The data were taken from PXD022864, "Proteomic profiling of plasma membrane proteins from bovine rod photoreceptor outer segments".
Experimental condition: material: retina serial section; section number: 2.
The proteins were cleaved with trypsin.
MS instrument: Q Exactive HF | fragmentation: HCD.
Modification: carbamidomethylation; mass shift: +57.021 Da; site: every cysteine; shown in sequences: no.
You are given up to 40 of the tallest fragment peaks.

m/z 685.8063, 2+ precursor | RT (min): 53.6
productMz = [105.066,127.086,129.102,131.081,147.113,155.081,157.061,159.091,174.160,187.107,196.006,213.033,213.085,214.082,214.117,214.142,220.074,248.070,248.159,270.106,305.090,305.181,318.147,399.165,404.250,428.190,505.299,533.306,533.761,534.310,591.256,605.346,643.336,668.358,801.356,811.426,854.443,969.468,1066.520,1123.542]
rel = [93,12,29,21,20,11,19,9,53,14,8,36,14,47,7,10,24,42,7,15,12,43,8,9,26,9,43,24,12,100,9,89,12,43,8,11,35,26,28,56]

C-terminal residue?
Lysine [K].

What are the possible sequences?
SCGPDWYTVGTK (prob. 99%)

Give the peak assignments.
129.102 is y1-18, 147.113 is y1, 159.091 is imm W, 220.074 is a2, 248.070 is b2, 248.159 is y2, 270.106 is int. GPD, 305.090 is b3, 305.181 is y3, 399.165 is int. PDW, 404.250 is y4, 505.299 is y5, 533.761 is y9^2, 668.358 is y6, 854.443 is y7, 969.468 is y8, 1066.520 is y9, 1123.542 is y10

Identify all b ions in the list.
b2 and b3.